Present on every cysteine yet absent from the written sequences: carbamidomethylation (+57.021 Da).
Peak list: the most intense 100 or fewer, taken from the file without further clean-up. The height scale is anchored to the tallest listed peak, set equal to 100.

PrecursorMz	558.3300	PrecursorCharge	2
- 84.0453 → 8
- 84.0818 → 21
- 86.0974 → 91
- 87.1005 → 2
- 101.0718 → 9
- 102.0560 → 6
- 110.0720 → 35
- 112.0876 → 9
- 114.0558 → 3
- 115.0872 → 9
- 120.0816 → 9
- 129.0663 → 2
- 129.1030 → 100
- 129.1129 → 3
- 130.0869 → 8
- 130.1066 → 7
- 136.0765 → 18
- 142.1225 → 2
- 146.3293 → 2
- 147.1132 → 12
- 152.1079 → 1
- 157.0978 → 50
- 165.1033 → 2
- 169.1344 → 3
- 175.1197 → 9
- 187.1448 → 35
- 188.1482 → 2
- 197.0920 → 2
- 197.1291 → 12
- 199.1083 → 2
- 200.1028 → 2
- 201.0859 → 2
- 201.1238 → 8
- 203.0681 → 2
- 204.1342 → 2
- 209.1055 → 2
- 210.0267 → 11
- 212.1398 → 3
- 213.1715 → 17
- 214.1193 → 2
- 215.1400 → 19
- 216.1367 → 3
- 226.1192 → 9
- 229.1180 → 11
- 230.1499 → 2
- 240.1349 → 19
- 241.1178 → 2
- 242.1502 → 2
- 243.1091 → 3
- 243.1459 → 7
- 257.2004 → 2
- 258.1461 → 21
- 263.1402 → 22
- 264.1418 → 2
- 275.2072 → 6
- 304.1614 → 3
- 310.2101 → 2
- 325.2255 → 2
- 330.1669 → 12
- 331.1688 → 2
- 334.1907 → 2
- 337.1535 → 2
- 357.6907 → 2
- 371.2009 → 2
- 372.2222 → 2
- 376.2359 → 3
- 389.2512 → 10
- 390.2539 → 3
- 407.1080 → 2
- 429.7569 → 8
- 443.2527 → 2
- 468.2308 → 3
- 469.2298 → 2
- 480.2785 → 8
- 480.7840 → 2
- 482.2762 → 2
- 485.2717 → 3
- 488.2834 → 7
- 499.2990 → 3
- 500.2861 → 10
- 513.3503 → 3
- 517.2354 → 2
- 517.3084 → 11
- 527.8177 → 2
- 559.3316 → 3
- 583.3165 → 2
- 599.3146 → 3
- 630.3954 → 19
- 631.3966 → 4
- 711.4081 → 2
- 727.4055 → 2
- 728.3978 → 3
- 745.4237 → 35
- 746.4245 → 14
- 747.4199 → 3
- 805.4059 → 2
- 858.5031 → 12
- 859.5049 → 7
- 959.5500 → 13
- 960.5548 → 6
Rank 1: [+43.0058]-LTLDIQNKK (confidence 90%)
Modified residues: carbamylation on the N-terminus | Chemical formula: C48H86N14O16 | Theoretical neutral mass: 1114.6346 Da | Error: +9.7 ppm | Matched intensity: 72% | Backbone bonds with an ion: 8 of 8 | Protein match: Apolipoprotein B-100 (APOB, P04114) | Organism: Homo sapiens | Residues the ladder does not order: none
Fragment ions: 129.1030 -> a1, 86.0974 -> immonium L/I, 157.0978 -> b1, 745.4237 -> y6, 187.1448 -> int(TL-CO), 258.1461 -> b2, 84.0818 -> immonium K-NH3, 215.1400 -> int(TL), 240.1349 -> b2-H2O, 630.3954 -> y5, 746.4245 -> y6 13C, 959.5500 -> y8, 147.1132 -> y1, 858.5031 -> y7, 330.1669 -> int(TLD), 197.1291 -> int(TL-H2O), 517.3084 -> y4, 229.1180 -> int(LD), 389.2512 -> y3, 500.2861 -> y4-NH3, 101.0718 -> immonium Q, 480.2785 -> y8++, 84.0453 -> immonium Q-NH3, 201.1238 -> int(LD-CO), 429.7569 -> y7++, 130.0869 -> y1-NH3, 130.1066 -> a1 13C, 859.5049 -> y7 13C, 243.1459 -> int(NK), 275.2072 -> y2, 960.5548 -> y8 13C, 631.3966 -> y5 13C, 728.3978 -> y6-NH3, 485.2717 -> b8++, 243.1091 -> int(QN), 390.2539 -> y3 13C, 499.2990 -> y4-H2O, 188.1482 -> int(TL-CO) 13C, 242.1502 -> int(IQ), 480.7840 -> y8++ 13C, 331.1688 -> int(TLD) 13C, 230.1499 -> a2, 443.2527 -> int(TLDI), 372.2222 -> y3-NH3, 727.4055 -> b6, 87.1005 -> immonium L/I 13C

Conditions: Organism(s): Homo sapiens. Experimental condition: material: lung tissue; clinical group: adjacent non-tumor lung; method: label-free LC-MS/MS, Q Exactive, basic reversed-phase fractionation; fraction: bRPLC fraction 03. Peptides were produced with trypsin as the protease. Fragmentation was carried out by HCD.